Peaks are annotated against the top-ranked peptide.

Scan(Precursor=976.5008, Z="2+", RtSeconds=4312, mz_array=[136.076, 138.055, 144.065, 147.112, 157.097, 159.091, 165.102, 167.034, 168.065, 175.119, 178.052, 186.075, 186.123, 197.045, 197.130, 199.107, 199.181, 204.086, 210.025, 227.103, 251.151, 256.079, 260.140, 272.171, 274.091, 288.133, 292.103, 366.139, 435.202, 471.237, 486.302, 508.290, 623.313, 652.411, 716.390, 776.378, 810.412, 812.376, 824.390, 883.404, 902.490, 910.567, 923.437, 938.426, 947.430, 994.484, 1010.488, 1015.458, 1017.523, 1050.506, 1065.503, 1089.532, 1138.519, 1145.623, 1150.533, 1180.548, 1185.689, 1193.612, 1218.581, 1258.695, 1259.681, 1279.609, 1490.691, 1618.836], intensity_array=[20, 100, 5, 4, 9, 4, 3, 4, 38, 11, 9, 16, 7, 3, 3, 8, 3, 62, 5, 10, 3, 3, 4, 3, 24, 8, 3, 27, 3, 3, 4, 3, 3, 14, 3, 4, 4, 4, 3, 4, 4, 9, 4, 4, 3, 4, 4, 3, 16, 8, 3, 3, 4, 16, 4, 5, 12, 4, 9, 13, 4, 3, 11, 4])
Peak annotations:
m/z 175.119: y1 +R
m/z 272.171: y2 +P
m/z 486.302: y4 +TL
m/z 716.390: y6 +TE
m/z 902.490: y8 +SV
m/z 1017.523: y9 +D
m/z 1145.623: y10 +K
m/z 1258.695: y11 +L
m/z 1618.836: y14 +TC[Carbamidomethyl]V
m/z 435.202: b3 +WFT
m/z 1050.506: b8
m/z 159.091: Imm-W
Hits:
  WFTC[Carbamidomethyl]VLKDSVTETLPR [99%]
Molecular formula: C88H138N22O26S
Matched intensity: 15%
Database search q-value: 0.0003
From protein: Coagulation factor XI (F11, P03951)
Location: 73-88
Measured neutral mass: 1950.987 Da
Order taken from the database: W1-F2, C4-V5, S9-V10, T11-E12, T13-L14

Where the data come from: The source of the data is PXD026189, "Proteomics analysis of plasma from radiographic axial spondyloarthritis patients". This sample is of Homo sapiens origin. The protease here was trypsin. The experiment used Q Exactive HF as its mass spectrometer.